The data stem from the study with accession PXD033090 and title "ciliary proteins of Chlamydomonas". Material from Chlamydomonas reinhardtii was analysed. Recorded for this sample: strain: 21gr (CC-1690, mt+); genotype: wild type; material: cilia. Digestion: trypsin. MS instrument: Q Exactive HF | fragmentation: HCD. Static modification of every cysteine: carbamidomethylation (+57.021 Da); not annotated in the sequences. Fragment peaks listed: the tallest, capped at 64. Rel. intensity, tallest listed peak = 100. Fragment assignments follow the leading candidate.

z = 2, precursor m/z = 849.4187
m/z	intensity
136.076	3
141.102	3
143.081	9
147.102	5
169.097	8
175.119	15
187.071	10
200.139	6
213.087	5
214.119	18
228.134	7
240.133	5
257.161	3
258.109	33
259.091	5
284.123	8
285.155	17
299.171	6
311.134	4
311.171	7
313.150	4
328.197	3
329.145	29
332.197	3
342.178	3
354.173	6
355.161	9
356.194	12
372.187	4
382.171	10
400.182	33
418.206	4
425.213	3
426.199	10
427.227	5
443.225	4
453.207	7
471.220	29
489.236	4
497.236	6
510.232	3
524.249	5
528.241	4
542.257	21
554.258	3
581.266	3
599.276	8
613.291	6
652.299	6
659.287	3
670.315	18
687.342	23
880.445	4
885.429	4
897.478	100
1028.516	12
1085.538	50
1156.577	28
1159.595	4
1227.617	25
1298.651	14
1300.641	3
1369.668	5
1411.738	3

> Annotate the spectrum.
175.12 (y1 +R), 418.21 (y3 +NE), 687.34 (y6 +PTA), 897.48 (y8 +PL), 1028.52 (y9 +M), 1085.54 (y10 +G), 1156.58 (y11 +A), 1227.62 (y12 +A), 1298.65 (y13 +A), 187.07 (b2 +DA), 258.11 (b3 +A), 329.15 (b4 +A), 400.18 (b5 +A), 471.22 (b6 +A), 542.26 (b7 +A), 613.29 (b8 +A), 670.32 (b9 +G), 880.45 (y8-NH3), 311.13 (b4-H2O), 382.17 (b5-H2O), 453.21 (b6-H2O), 524.25 (b7-H2O), 652.30 (b9-H2O), 372.19 (a5), 443.23 (a6), 143.08 (AA internal), 214.12 (AAA internal), 285.16 (AAAA internal)

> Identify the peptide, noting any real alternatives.
1. DAAAAAAAGMPLPTANER (confident)

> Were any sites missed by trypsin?
Missed cleavages: none.

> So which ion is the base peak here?
At m/z 897.478 the ion is y8, which denotes the last 8 residues (PLPTANER), charge 1+.

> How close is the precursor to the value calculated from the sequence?
theoretical_mz=849.4174; error=+1.5 ppm.